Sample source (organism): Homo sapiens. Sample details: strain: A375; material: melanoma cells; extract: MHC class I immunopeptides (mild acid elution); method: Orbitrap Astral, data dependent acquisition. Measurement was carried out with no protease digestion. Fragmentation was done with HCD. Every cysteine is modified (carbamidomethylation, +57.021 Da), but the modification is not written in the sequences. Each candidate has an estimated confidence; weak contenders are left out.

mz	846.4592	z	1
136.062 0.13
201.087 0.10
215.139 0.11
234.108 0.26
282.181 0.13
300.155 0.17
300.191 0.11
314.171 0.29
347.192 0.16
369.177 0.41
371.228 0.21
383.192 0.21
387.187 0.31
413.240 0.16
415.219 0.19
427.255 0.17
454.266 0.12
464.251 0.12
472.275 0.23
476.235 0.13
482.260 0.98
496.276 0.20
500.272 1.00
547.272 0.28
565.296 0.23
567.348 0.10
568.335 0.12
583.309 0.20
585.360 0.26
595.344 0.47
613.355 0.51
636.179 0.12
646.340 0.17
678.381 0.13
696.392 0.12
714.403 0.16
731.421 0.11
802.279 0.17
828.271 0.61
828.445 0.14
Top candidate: LSVAEITN [confident]
Elemental formula: C36H63N9O14 | Precursor error: +2.9 ppm | Bond coverage: 6 of 7 | Measured neutral mass: 845.452 Da | Residues whose order the peaks leave open: L1-S2
Peak identities: 234.108 y2; 347.192 y3; 476.235 y4; 547.272 y5; 646.340 y6; 300.191 b3; 371.228 b4; 500.272 b5; 613.355 b6; 714.403 b7; 482.260 b5-18; 595.344 b6-18; 696.392 b7-18; 472.275 a5; 585.360 a6; 828.445 parent-18; 201.087 int AE; 215.139 int IT; 300.155 int VAE; 314.171 int AEI; 387.187 int SVAE; 413.240 int VAEI; 415.219 int AEIT